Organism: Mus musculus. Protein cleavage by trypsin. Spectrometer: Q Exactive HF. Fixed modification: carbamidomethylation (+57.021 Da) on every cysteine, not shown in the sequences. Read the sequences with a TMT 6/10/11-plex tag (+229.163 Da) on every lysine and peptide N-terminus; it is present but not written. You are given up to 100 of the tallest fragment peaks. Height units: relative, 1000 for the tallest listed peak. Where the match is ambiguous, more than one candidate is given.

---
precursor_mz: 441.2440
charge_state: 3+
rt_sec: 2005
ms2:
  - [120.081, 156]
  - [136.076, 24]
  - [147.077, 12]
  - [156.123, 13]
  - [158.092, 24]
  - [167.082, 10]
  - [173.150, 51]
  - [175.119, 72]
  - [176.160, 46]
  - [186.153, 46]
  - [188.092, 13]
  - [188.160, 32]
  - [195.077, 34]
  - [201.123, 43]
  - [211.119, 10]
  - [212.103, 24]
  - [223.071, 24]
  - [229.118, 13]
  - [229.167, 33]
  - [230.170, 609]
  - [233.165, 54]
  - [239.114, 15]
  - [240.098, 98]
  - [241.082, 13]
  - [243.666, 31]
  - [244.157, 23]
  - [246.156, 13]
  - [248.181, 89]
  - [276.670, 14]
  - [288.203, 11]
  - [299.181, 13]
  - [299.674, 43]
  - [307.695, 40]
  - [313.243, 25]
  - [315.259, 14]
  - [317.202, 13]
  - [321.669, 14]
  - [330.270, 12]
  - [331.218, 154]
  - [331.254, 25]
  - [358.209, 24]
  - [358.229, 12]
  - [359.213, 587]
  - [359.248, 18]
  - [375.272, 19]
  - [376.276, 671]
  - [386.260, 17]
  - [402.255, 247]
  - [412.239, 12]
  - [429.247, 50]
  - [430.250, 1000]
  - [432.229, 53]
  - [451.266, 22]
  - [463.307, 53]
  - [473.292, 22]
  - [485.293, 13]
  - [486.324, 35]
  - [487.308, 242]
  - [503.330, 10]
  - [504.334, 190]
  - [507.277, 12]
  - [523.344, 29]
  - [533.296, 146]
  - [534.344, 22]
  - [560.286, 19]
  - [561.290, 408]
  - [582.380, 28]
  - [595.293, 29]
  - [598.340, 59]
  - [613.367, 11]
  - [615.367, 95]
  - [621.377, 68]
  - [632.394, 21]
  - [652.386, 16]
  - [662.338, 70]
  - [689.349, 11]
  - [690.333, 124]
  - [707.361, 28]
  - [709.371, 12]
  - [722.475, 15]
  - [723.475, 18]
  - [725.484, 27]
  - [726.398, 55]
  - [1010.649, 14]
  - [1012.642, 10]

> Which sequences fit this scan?
1. EAMEQQK - 99%

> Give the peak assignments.
* 230.170 = cleaved tag
* 244.157 = y2-NH3++
* 331.218 = a1
* 359.213 = b1
* 359.248 = y1-NH3
* 376.276 = y1
* 402.255 = a2
* 412.239 = b2-H2O
* 430.250 = b2
* 486.324 = y2-H2O
* 487.308 = y2-NH3
* 504.334 = y2
* 533.296 = a3
* 561.290 = b3
* 615.367 = y3-NH3
* 632.394 = y3
* 662.338 = a4
* 690.333 = b4

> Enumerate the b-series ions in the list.
b1, b2, b3 and b4.

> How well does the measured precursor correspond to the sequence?
Calc. m/z 441.2444, error -0.9 ppm.